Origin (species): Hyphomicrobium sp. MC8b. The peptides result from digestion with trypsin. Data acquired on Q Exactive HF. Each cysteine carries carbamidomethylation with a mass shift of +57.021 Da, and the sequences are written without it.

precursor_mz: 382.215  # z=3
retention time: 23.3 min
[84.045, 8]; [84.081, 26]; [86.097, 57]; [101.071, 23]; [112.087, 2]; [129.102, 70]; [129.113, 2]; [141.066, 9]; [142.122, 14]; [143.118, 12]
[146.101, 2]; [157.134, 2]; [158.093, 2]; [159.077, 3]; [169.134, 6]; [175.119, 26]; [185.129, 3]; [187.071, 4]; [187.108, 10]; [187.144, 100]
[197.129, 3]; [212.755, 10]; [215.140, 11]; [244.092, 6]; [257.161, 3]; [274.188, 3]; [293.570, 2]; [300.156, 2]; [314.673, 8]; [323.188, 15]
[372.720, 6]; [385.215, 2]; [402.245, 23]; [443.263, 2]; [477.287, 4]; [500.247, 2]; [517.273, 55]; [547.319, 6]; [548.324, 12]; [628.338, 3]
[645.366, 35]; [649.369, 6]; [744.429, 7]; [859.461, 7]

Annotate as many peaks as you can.
- 187.144: a2
- 86.097: L/I immonium
- 517.273: y4
- 645.366: y5
- 175.119: y1
- 84.081: K-NH3 immonium
- 101.071: Q immonium
- 402.245: y3
- 323.188: y5++
- 215.140: b2
- 84.045: Q-NH3 immonium
- 314.673: y5-NH3++
- 744.429: y6
- 859.461: y7
- 244.092: DQ internal
- 372.720: y6++
- 187.071: AD internal
- 197.129: b2-H2O
- 159.077: AD-CO internal
- 274.188: y2
- 185.129: LA internal
- 628.338: y5-NH3
- 257.161: y2-NH3
- 300.156: LAD internal
- 158.093: y1-NH3
- 500.247: y4-NH3
- 385.215: y3-NH3
- 129.113: R immonium
- 112.087: R-NH3 immonium
- 157.134: LA-CO internal

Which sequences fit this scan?
TLADVKDQVR
P(correct): 99%

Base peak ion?
m/z 187.144 is a2: the first 2 residues (TL), charge 1+, minus CO.

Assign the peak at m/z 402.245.
m/z 402.245 is assigned as y3, that is, the last 3 residues (QVR), charge 1+.